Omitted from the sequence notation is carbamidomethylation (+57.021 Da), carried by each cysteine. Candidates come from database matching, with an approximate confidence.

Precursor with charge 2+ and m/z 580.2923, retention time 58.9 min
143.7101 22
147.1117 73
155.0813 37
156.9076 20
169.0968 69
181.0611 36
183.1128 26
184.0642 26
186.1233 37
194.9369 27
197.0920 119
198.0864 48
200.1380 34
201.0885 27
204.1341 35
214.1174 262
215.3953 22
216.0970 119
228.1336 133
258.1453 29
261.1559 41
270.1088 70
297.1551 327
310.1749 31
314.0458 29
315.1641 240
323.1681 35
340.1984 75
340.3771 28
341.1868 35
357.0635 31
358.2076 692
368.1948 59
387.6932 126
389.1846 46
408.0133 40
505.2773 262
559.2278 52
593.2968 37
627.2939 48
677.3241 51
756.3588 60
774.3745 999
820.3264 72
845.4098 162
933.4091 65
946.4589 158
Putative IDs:
- VNTAPGDFPGGK [secure, 99%]
Modified residues: none
Molecular formula: C51H78N14O17
Bonds covered: 9 of 11
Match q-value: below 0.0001
Organism: Bdellovibrio bacteriovorus
Order not fixed by the main ion series: V1-N2, G6-D7
Identified fragments: 147.1117: y1, 155.0813: int. PG, 169.0968: int. AP, 186.1233: a2, 197.0920: b2-NH3, 198.0864: int. NT-H2O, 204.1341: y2, 214.1174: b2, 216.0970: int. NT, 261.1559: y3, 270.1088: int. PGD, 297.1551: b3-H2O, 315.1641: b3, 340.1984: y4-H2O, 341.1868: y4-NH3, 358.2076: y4, 368.1948: b4-H2O, 387.6932: y8(2+), 505.2773: y5, 677.3241: y7, 756.3588: y8-H2O, 774.3745: y8, 845.4098: y9, 946.4589: y10

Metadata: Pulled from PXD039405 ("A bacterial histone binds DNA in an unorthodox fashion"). The sample: organism: Bdellovibrio bacteriovorus; material: cells; extract: whole cell extract; method: Q Exactive, HCD, 120 min gradient. The sample was digested using trypsin. The data were collected using HCD fragmentation.